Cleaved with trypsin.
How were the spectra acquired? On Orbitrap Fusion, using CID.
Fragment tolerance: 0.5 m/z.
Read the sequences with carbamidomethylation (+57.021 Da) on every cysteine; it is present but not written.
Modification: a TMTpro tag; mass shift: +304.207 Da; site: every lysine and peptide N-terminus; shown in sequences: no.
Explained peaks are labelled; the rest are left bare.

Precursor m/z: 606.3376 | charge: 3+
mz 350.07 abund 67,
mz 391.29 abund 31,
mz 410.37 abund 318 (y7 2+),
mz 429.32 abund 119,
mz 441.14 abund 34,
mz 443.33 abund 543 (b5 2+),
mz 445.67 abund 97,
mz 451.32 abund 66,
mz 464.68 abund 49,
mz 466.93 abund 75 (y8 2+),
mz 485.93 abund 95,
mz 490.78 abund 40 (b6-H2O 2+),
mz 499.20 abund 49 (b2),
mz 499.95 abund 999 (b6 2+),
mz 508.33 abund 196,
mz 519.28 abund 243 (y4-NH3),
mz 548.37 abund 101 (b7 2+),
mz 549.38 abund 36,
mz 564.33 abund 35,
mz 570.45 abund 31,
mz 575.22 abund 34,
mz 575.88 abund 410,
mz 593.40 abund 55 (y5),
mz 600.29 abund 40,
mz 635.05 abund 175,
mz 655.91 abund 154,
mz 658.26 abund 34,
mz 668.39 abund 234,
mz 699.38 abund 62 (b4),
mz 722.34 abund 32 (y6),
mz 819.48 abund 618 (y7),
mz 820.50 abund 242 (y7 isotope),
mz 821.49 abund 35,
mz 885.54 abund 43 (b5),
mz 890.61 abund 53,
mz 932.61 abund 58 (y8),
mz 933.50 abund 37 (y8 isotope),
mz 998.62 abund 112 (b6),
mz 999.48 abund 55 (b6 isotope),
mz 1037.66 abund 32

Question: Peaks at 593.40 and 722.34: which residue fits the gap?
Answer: The separation is 128.94, consistent with glutamate (E) at residue mass 129.04.

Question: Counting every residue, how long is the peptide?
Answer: Residues: 13.

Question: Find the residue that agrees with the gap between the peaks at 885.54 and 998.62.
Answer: It works out to 113.08, which fits leucine or isoleucine (L/I) (residue mass 113.08).

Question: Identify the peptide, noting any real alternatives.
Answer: HGSLWLPEGFTLR
Conf.: 0.99

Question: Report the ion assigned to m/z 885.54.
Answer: The m/z 885.54 peak is b5, meaning the first 5 residues (HGSLW), charge 1+.